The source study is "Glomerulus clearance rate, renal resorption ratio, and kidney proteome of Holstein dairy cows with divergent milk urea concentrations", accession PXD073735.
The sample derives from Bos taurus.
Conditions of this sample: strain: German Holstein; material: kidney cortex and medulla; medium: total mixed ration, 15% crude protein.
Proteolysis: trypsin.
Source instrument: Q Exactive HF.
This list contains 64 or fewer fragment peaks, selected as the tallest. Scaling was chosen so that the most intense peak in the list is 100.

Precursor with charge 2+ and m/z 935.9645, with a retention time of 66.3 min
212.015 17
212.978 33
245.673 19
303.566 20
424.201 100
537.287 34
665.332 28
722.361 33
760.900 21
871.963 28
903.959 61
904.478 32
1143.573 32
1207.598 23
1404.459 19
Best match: (+42.01)-MLHLQGPQM(+15.99)LQM(+15.99)LEK (fairly high)
PTMs: acetylation on the N-terminus, oxidation on M9 and oxidation on M12; Calculated monoisotopic mass: 1869.9151 Da; Precursor error: -0.3 ppm; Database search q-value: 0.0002; Precursor neutral mass: 1869.914 Da; Order taken from the database: M1-H3, P7-L10, Q11-K15
Assigned peaks:
212.015 17 n/a
212.978 33 n/a
245.673 19 n/a
303.566 20 n/a
424.201 100 b3
537.287 34 b4
665.332 28 b5
722.361 33 b6
760.900 21 n/a
871.963 28 n/a
903.959 61 parent-CH4SO++
904.478 32 n/a
1143.573 32 n/a
1207.598 23 b10
1404.459 19 n/a